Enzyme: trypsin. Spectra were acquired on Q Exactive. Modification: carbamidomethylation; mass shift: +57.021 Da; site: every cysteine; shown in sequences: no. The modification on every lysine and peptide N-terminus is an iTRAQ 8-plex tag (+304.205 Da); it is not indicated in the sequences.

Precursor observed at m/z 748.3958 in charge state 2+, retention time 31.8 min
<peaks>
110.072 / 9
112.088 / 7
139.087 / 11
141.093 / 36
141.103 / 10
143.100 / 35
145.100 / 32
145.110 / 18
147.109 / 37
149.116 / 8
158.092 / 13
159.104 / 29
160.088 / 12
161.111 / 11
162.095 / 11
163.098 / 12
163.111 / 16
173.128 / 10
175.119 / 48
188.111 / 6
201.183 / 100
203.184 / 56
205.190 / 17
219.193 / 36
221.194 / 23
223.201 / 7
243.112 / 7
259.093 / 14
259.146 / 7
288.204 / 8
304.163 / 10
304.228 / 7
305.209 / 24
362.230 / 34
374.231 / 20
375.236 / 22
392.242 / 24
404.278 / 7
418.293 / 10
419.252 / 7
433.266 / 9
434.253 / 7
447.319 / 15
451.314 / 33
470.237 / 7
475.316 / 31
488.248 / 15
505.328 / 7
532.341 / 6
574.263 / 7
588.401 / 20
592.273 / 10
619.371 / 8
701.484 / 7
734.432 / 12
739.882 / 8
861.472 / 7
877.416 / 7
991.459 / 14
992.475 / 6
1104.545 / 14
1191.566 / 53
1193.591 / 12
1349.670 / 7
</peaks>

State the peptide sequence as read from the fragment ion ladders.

Precursor record: m/z 748.3958 | charge 2+ | neutral mass 1494.777 Da.

The y-ion series, read from the C-terminus, with a start of 19.018 (water plus a proton):
y1 175.119: +156.101 = R
y2 288.204: +113.085 = L/I
y3 375.236: +87.032 = S
y? 877.416: +502.180 = a gap of unknown composition
y? 991.459: +114.043 = N
y? 1104.545: +113.086 = L/I
Going from the last y ion to the whole peptide (MH+): 391.24 = S with the terminal +304.21

b ions read from the N-terminal end; the starting point is a proton (1.007):
b1 392.242: +391.235 = S with the terminal +304.21
b2 505.328: +113.086 = L/I
b3 619.371: +114.043 = N
b5 861.472: +242.101 = a gap that could be N + Q

b 861.472 plus y 375.236 differs from the neutral mass plus two protons by 260.08 = a gap that could be E + M

These singly charged ions give only part of the sequence: SLN(242.101 Da)(260.08 Da)SLR. L stands for leucine or isoleucine, which have the same mass.

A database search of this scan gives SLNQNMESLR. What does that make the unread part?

242.101 = QN (calculated 242.102)
260.08 = ME (calculated 260.083)
Total: 1494.777 Da calculated, 1494.777 Da from the precursor.

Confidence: very strong
Peak annotations: {"112.088": "immonium R-NH3", "158.092": "y1-NH3", "175.119": "y1", "288.204": "y2", "375.236": "y3", "392.242": "b1", "470.237": "internal-LNQN", "505.328": "b2", "619.371": "b3", "739.882": "prec-NH3++", "861.472": "b5", "877.416": "y7", "991.459": "y8", "1104.545": "y9", "1191.566": "b8-NH3"}